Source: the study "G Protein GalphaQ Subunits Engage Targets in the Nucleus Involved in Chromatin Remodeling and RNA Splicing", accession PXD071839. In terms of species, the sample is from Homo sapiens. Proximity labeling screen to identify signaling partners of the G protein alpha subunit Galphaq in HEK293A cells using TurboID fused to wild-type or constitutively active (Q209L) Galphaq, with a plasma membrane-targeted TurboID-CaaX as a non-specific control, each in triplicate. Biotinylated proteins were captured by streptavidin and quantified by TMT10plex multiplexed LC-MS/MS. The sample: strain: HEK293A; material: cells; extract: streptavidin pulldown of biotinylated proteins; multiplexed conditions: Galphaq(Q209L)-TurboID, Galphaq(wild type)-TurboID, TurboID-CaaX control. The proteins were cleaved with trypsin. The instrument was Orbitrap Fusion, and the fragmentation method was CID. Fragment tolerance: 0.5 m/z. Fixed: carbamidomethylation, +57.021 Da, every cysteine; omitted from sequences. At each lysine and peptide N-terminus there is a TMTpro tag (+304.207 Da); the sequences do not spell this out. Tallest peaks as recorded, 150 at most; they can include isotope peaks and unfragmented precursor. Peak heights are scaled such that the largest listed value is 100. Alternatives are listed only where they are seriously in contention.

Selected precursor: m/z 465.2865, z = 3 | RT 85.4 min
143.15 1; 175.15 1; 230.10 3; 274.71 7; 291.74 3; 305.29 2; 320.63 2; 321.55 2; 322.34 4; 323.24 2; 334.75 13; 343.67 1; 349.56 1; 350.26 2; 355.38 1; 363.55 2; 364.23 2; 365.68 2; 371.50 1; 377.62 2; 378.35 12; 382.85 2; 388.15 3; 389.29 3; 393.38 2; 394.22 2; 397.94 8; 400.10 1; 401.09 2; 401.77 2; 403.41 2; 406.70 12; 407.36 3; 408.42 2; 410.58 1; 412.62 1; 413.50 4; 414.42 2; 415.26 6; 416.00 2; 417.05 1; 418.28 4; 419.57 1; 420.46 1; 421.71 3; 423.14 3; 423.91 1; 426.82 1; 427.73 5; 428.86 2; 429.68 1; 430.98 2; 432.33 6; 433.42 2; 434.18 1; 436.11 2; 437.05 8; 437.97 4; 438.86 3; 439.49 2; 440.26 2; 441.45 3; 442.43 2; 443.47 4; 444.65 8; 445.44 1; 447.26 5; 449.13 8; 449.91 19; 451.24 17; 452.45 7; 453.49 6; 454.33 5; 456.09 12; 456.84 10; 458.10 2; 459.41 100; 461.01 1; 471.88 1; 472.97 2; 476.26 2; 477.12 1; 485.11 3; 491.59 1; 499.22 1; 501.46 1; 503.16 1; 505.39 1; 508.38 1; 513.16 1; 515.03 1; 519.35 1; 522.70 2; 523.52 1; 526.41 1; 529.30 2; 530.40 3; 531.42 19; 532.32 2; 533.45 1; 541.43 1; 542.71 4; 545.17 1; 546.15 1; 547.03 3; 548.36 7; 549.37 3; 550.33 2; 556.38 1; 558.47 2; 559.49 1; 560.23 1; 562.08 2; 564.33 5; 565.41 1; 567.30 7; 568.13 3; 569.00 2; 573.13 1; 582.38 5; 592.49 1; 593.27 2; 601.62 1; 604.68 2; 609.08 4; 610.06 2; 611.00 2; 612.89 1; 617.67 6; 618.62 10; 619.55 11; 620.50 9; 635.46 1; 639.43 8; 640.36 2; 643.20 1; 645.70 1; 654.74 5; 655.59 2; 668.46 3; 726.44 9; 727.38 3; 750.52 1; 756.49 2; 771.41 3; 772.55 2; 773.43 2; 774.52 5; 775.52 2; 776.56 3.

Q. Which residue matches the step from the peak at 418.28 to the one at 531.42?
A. Taking the difference yields 113.14, in agreement with leucine or isoleucine (L/I), residue mass 113.08.

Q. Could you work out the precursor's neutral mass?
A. 1392.838 Da, from (m/z − 1.00728) × 3.

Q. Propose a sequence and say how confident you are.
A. LLHSGMK - probable, 95%

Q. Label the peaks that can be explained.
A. 451.24 y1, 582.38 y2, 639.43 y3, 726.44 y4, 418.28 b1, 531.42 b2, 668.46 b3, 334.75 b3++, 378.35 b4++, 406.70 b5++, 397.94 b5-H2O++, 459.41 prec-H2O+++, 532.32 b2 iso1, 640.36 y3 iso1, 727.38 y4 iso1

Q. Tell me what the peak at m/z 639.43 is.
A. Assignment for m/z 639.43: y3, i.e. the last 3 residues (GMK), charge 1+.

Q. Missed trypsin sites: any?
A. Missed sites: 0.

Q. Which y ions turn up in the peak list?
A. y1, y2, y3 and y4.

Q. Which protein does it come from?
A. Bromodomain-containing protein 7 (BRD7, Q9NPI1), residues 224 to 230.